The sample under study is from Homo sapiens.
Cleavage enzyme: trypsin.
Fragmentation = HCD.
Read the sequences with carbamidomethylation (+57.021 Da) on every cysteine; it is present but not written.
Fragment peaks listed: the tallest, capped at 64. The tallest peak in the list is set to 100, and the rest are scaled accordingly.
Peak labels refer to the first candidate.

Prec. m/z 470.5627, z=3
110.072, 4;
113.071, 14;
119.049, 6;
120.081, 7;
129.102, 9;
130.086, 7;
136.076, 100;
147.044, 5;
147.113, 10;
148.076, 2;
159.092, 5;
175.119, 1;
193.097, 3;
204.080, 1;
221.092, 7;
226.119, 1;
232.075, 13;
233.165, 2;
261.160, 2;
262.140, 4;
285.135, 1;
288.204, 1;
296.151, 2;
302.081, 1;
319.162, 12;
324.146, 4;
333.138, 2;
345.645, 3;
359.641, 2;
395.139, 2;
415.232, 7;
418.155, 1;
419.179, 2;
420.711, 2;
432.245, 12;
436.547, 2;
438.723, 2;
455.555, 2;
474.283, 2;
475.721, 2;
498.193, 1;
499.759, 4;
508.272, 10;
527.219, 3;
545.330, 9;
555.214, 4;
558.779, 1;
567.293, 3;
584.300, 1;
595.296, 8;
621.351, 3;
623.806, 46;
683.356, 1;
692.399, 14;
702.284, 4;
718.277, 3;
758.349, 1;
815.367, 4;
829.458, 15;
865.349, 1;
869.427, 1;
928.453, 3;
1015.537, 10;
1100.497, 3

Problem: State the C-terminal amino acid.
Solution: Lysine, symbol K.

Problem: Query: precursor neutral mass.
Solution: 1408.666 Da = 3 × (m/z − 1.00728).

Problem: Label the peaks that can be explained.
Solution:
147.113 → y1 +K
262.140 → y2 +D
319.162 → y3 +G
432.245 → y4 +L
545.330 → y5 +L
692.399 → y6 +F
829.458 → y7 +H
415.232 → y7^2+
1015.537 → y8 +W
508.272 → y8^2+
395.139 → b3 +[Carbamyl]-YGM
718.277 → b5 +WH
359.641 → b5^2+
865.349 → b6 +F
129.102 → y1-18
130.086 → y1-17
499.759 → y8-17^2+
233.165 → int. FL-28
261.160 → int. FL
285.135 → int. HF
296.151 → int. WH-28
324.146 → int. WH
584.300 → int. WHFL
110.072 → Imm-H
120.081 → Imm-F
136.076 → Imm-Y
159.092 → Imm-W

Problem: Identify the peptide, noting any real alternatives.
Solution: [Carbamyl]-YGMWHFLLGDK (99%)

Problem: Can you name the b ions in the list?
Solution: b3, b5 and b6.